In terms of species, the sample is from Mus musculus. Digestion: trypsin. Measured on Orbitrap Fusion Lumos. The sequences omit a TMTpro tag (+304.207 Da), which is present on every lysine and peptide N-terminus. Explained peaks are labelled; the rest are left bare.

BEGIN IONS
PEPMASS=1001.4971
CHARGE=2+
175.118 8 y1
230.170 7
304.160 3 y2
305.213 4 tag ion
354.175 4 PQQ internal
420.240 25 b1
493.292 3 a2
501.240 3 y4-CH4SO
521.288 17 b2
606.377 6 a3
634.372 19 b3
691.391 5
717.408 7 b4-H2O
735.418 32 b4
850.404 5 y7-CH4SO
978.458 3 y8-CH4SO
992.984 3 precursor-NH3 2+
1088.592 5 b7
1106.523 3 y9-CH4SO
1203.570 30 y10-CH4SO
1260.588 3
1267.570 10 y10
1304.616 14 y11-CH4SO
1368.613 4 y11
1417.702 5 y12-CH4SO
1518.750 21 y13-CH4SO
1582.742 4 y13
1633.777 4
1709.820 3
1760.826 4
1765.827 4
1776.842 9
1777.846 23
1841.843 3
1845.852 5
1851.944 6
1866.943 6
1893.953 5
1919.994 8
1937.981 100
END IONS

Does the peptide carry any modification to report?
Yes, it is modified: oxidation on M12.

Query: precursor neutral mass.
Computed: 2000.980 Da. Method: (m/z − 1.00728) × 2.

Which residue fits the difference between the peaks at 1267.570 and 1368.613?
With a residue mass of 101.048, threonine (T) matches the gap of 101.043.

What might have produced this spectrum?
DTITPQQSYVNM[+15.9949]ER
Conf.: almost certain, 99%
Not ruled out: none close

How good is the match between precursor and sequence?
That is an error of -0.1 ppm, since the calculated m/z is 1001.4972.

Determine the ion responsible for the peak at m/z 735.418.
m/z 735.418 is due to b4, that is, the first 4 residues (DTIT), charge 1+.

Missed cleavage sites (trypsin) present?
No, none.

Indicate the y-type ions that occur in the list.
y1, y2, y10, y11 and y13.